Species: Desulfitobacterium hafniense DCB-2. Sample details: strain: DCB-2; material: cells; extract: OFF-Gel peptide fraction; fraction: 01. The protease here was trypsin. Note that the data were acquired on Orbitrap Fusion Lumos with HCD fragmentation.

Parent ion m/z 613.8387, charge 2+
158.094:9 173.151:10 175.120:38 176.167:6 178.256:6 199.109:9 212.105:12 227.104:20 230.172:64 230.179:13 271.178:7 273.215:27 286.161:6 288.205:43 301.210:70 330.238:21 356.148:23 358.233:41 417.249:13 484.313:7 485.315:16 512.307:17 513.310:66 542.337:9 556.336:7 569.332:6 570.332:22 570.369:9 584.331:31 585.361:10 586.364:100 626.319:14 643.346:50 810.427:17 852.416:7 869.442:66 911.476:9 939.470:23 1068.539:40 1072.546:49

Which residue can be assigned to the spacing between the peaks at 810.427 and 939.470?
Observed 129.043, residue mass 129.043, matched to glutamate (E).

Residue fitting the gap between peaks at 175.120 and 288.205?
For a gap of 113.085, the match is leucine or isoleucine (L/I), with residue mass 113.084.

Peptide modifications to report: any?
Yes. To report: a TMT 6/10/11-plex tag on the N-terminus.

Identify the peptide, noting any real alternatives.
[TMT6plex]-QPEPEELR
ID confidence: 0.99

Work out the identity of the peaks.
158.094 -> y1-NH3; 175.120 -> y1; 230.172 -> cleaved tag; 271.178 -> y2-NH3; 288.205 -> y2; 330.238 -> a1; 356.148 -> internal-EPE; 358.233 -> b1; 417.249 -> y3; 556.336 -> a3; 584.331 -> b3; 626.319 -> y5-NH3; 643.346 -> y5; 810.427 -> b5; 852.416 -> y7-NH3; 869.442 -> y7; 911.476 -> a6; 939.470 -> b6

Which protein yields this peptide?
Bifunctional purine biosynthesis protein PurH (purH, B8FP05), residues 400 to 407.

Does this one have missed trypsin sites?
Count: 0.

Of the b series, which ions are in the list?
b1, b3, b5 and b6.

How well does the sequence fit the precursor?
Expected m/z 613.8326; deviation +10.0 ppm.